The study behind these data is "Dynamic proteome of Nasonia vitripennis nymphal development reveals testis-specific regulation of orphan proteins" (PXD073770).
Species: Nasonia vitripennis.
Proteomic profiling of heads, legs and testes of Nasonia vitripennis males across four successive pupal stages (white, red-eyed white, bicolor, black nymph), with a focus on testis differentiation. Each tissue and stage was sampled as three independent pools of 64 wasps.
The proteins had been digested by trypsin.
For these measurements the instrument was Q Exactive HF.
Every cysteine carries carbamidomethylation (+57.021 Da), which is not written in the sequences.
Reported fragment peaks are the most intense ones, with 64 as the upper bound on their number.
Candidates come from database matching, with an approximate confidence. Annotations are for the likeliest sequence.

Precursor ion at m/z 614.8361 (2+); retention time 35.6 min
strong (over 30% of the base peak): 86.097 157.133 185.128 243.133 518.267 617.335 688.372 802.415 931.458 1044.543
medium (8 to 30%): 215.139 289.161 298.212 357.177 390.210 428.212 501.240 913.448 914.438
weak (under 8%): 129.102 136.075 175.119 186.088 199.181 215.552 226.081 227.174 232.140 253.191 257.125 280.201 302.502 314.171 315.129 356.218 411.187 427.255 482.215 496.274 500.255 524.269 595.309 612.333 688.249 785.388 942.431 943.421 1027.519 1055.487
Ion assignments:
- 86.097: imm L/I
- 157.133: a(2)
- 175.119: y(1)
- 185.128: b(2)
- 186.088: int NA
- 199.181: int II-CO
- 215.139: int IE-CO
- 227.174: int II
- 232.140: y(2)
- 243.133: int IE
- 280.201: b(3)-H2O
- 289.161: y(3)
- 298.212: b(3)
- 315.129: int ENA
- 356.218: int IIE
- 357.177: int IEN
- 390.210: y(4)
- 427.255: b(4)
- 428.212: int IENA
- 500.255: y(5)-H2O
- 501.240: y(5)-NH3
- 518.267: y(5)
- 524.269: b(5)-NH3
- 595.309: b(6)-NH3
- 612.333: b(6)
- 617.335: y(6)
- 688.372: y(7)
- 785.388: y(8)-NH3
- 802.415: y(8)
- 913.448: y(9)-H2O
- 914.438: y(9)-NH3
- 931.458: y(9)
- 1027.519: y(10)-NH3
- 1044.543: y(10)
Candidate peptides:
* AIIENAVQTGGR: 0.99
Chemical formula: C51H89N17O18; Error: +0.4 ppm; Bond coverage: 10 of 11; Protein: transketolase (100115215, A0A7M7G1J0); Location: 549-560; Protein's organism: Nasonia vitripennis; Neutral mass: 1227.658 Da